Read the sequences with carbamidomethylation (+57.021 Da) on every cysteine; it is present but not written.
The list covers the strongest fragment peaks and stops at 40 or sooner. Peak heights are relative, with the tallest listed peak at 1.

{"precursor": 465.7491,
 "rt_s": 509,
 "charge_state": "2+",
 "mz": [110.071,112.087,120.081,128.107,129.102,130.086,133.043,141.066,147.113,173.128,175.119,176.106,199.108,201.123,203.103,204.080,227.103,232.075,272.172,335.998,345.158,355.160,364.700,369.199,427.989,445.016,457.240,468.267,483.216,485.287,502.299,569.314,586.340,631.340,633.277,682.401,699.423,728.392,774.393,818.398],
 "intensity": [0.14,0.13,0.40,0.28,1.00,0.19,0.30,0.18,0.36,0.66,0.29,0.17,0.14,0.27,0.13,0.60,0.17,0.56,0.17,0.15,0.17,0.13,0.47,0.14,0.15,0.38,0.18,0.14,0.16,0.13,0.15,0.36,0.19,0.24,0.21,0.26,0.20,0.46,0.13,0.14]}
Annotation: 112.087 -> imm(R-NH3) | 133.043 -> a1 | 175.119 -> y1 | 204.080 -> a2 | 232.075 -> b2 | 272.172 -> y2 | 345.158 -> b3 | 457.240 -> prec-NH3++ | 468.267 -> y4-NH3 | 485.287 -> y4 | 569.314 -> y5-NH3 | 586.340 -> y5 | 682.401 -> y6-NH3 | 699.423 -> y6
Interpretation: CALTGRPR
ID confidence: 99%
Elemental formula: C37H67N15O11S
Calculated mass: 929.4865 Da
Explained intensity: 35%
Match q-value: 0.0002
Precursor neutral mass: 929.484 Da
Residues whose order the peaks leave open: C1-A2, G5-R6

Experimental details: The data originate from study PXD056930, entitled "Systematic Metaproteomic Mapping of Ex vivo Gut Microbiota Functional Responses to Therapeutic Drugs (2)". Experimental condition: organism: human gut metagenome; material: feces (ex vivo cultured gut microbiota). The digest was prepared with trypsin. Setup: Orbitrap Exploris 480, HCD.